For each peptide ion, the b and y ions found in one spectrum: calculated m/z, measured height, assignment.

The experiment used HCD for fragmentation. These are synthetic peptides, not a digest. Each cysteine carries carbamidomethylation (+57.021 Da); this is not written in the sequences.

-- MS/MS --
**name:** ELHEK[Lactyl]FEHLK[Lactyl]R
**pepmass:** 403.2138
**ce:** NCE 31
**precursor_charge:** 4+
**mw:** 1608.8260
 Peak m/z       int       Ion
-----------------------------
  901.489         1        y6
  856.420         1        b6
  754.421        10        y5
  709.352         1        b5
  684.357         5      y9^2
  625.378        24        y4
  615.828         5      y8^2
  551.306        13      y7^2
  494.268        11     y10^3
  493.235         4      b7^2
  488.319        61        y3
  479.245         4     b10^3
  456.574        40      y9^3
  451.248       100      y6^2
  377.714        41      y5^2
  375.235        53        y2
  367.873         6      y7^3
  313.193        65      y4^2
  286.145         1      b6^3
  244.663        12      y3^2
  209.131         1      y4^3
  175.119        44        y1

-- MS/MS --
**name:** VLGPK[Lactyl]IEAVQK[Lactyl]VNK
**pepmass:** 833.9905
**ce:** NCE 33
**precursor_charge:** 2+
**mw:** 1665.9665
 Peak m/z       int       Ion
-----------------------------
 1454.821        24       y12
 1397.800        12       y11
 1300.747        18       y10
 1107.641         2       b10
 1100.631        89        y9
  987.547       100        y8
  880.514         5        b8
  858.504        44        y7
  809.477         1        b7
  787.467        22        y6
  784.456         2     y13^2
  727.914        10     y12^2
  699.404        56     y11^2
  688.399        25        y5
  680.434         4        b6
  650.877         3     y10^2
  567.350         7        b5
  560.340        23        y4
  367.234         2        b4
  360.224        16        y3
  270.181        20        b3
  261.156        31        y2
  213.160        12        b2
  147.113        11        y1

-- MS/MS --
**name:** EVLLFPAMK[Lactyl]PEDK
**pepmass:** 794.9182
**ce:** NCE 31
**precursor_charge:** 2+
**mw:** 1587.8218
 Peak m/z       int       Ion
-----------------------------
 1360.718         1       y11
 1247.634         4       y10
 1134.550        24        y9
  987.482       100        y8
  890.429         8        y7
  819.392        12        y6
  688.351        17        y5
  664.352         1     b11^2
  602.355         4        b5
  494.244        27      y8^2
  488.235        77        y4
  455.286        19        b4
  342.202        78        b3
  262.140         8        y2
  229.118        74        b2
  147.113         4        y1

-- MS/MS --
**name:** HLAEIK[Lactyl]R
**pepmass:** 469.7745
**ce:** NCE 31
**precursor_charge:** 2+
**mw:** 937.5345
 Peak m/z       int       Ion
-----------------------------
  801.483        44        y6
  764.430         1        b6
  688.399       100        y5
  617.362        16        y4
  488.319        12        y3
  451.230         5        b4
  375.235         5        y2
  344.703         1      y5^2
  322.187         5        b3
  309.184         2      y4^2
  251.150        74        b2
  226.119         1      b4^2
  175.119        21        y1

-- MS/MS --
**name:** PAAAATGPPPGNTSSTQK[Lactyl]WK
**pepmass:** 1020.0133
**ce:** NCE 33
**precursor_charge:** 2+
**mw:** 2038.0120
 Peak m/z       int       Ion
-----------------------------
 1728.855        10       y16
 1657.818        26       y15
 1556.770        50       y14
 1499.749        80       y13
 1402.696        77       y12
 1305.643        39       y11
  936.479        18        y7
  849.446        20        y6
  762.414        10        y5
  750.378        47     y13^2
  701.852        42     y12^2
  653.325         9     y11^2
  637.330        10        b8
  540.278        22        b7
  533.308        26        y3
  483.256        16        b6
  382.208        41        b5
  333.192        21        y2
  311.171        90        b4
  240.134       100        b3
  169.097        48        b2
  147.113         8        y1

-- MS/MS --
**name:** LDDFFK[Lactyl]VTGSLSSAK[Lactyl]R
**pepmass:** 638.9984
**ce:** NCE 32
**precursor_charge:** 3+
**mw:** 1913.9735
 Peak m/z       int       Ion
-----------------------------
 1182.568         1       b10
 1077.590         7       y10
  978.521       100        y9
  937.467         4        b7
  877.474        19        y8
  843.938         2     y14^2
  838.398         6        b6
  820.452         9        y7
  733.420         6        y6
  620.336        34        y5
  533.304         8        y4
  491.214        12        b4
  446.272         5        y3
  439.241         5      y8^2
  375.235         6        y2
  344.145         7        b3
  267.156         2      y4^2
  229.118         7        b2
  223.640         2      y3^2
  175.119        18        y1

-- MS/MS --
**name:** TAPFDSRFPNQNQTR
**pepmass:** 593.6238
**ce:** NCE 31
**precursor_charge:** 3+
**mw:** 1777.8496
 Peak m/z       int       Ion
-----------------------------
 1004.491         4        y8
  922.442         1        b8
  857.422         3        y7
  803.890        44     y13^2
  775.373         5        b7
  760.370         5        y6
  755.363        57     y12^2
  752.352         1     b13^2
  681.829        41     y11^2
  646.327         1        y5
  624.316        25     y10^2
  580.800         2      y9^2
  567.272         3     b10^2
  518.268        11        y4
  502.749         2      y8^2
  461.725         2      b8^2
  429.215        12      y7^2
  417.213         1        b4
  388.190         1      b7^2
  276.167         9        y2
  270.145        11        b3
  175.119       100        y1
  173.092        31        b2

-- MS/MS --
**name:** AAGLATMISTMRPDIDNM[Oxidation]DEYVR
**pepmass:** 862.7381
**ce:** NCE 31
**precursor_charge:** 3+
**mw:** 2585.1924
 Peak m/z       int       Ion
-----------------------------
 1416.697         1       b14
 1382.589        10       y11
 1222.566        12     y21^2
 1206.548         2     b22^2
 1170.510         6        y9
 1137.514        85     y19^2
 1101.995        74     y18^2
 1057.426         3        y8
 1051.471        39     y17^2
 1048.517         2       b11
 1010.960         3     b19^2
  985.951        46     y16^2
  942.399        20        y7
  929.409        63     y15^2
  885.893        11     y14^2
  835.369        10     y13^2
  828.356         1        y6
  769.849         2     y12^2
  729.396         7        b8
  691.798         2     y11^2
  681.320         8        y5
  643.272         1     y10^2
  616.312         6        b7
  566.293        28        y4
  485.272         4        b6
  437.251         8        y3
  384.224        14        b5
  313.187        35        b4
  274.187         1        y2
  200.103       100        b3
  175.119        39        y1
  143.081        40        b2